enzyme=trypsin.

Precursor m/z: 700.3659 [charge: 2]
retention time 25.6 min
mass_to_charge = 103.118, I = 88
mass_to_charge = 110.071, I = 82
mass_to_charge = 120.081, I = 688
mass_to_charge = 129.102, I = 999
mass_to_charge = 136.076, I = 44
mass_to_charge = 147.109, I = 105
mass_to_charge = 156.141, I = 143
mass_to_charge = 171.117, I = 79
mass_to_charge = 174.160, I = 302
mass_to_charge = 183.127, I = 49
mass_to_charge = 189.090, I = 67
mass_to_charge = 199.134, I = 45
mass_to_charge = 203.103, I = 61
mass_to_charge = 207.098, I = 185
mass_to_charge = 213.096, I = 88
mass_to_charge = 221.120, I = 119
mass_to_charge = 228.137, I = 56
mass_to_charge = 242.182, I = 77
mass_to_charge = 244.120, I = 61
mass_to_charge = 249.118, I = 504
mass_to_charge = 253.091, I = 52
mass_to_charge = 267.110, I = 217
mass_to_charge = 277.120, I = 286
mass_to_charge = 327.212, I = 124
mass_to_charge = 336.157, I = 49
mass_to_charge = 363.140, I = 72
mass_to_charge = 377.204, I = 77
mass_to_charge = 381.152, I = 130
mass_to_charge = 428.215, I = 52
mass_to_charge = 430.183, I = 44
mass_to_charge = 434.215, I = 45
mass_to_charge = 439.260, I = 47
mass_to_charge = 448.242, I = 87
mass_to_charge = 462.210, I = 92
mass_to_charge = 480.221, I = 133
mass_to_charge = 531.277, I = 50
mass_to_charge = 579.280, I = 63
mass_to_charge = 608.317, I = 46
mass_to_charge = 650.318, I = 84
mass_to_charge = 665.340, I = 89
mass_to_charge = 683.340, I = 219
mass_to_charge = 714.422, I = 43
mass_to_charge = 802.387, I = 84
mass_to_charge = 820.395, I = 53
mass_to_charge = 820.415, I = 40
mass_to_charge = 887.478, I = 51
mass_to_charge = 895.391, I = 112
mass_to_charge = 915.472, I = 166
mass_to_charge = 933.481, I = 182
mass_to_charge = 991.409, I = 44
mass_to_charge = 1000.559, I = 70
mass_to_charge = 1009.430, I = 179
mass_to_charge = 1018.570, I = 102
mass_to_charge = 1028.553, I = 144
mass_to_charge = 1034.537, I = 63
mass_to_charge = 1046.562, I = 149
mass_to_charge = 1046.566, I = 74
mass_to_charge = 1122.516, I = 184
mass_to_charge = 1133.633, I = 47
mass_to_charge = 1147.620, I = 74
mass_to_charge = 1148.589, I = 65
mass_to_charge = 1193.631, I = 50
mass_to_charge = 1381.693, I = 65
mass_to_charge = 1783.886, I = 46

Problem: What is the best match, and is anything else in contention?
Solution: EHNVKPDILFTS
Estimated confidence: almost certain, 99%

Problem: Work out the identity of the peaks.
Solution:
| m/z | ion |
|---|---|
| 110.07 | imm. H |
| 120.08 | imm. F |
| 189.09 | y2-H2O |
| 207.10 | y2 |
| 267.11 | b2 |
| 336.16 | y3-H2O |
| 363.14 | b3-H2O |
| 381.15 | b3 |
| 462.21 | b4-H2O |
| 480.22 | b4 |
| 608.32 | b5 |
| 802.39 | b7-H2O |
| 820.40 | b7 |
| 915.47 | b8-H2O |
| 933.48 | b8 |
| 1018.57 | a9 |
| 1028.55 | b9-H2O |
| 1046.56 | b9 |
| 1133.63 | y10 |
| 1193.63 | b10 |

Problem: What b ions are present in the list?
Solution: b2, b3, b4, b5, b7, b8, b9 and b10.

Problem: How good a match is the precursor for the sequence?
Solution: The expected m/z is 700.3644, making the error +2.1 ppm.